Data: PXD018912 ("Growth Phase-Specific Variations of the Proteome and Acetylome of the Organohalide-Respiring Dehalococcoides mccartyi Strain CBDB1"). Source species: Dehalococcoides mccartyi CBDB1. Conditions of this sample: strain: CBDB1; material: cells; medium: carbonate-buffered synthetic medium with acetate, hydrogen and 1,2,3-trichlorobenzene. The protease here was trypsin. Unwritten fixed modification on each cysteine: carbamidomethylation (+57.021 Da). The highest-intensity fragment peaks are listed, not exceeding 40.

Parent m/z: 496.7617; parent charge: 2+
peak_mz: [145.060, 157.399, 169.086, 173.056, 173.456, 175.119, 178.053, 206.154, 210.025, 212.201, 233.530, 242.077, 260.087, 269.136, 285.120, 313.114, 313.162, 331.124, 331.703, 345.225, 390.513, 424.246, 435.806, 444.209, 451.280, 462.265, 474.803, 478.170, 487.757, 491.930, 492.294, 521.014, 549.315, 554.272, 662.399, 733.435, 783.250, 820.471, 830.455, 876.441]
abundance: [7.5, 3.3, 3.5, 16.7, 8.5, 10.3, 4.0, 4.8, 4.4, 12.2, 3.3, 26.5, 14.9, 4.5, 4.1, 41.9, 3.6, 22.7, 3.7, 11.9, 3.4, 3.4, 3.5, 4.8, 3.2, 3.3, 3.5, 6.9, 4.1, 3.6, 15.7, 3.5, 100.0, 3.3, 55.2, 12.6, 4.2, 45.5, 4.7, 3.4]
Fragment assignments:
- y1 +R, 175.119
- y3 +AV, 345.225
- y4 +F, 492.294
- y5 +G, 549.315
- y6 +L, 662.399
- y6++, 331.703
- y7 +A, 733.435
- y8 +S, 820.471
- b1 +(carb)-E, 173.056
- b2 +S, 260.087
- b3 +A, 331.124
- b4 +L, 444.209
- b2-H2O, 242.077
- b3-H2O, 313.114
- a1, 145.060
- p-H2O++, 487.757
Sequence: (carb)-ESALGFAVR [0.90]
PTMs: carbamylation on the N-terminus | Molecular formula: C43H69N13O14 | Organism: Dehalococcoides mccartyi | Measured neutral mass: 991.509 Da | Residues the ladder does not order: A7-V8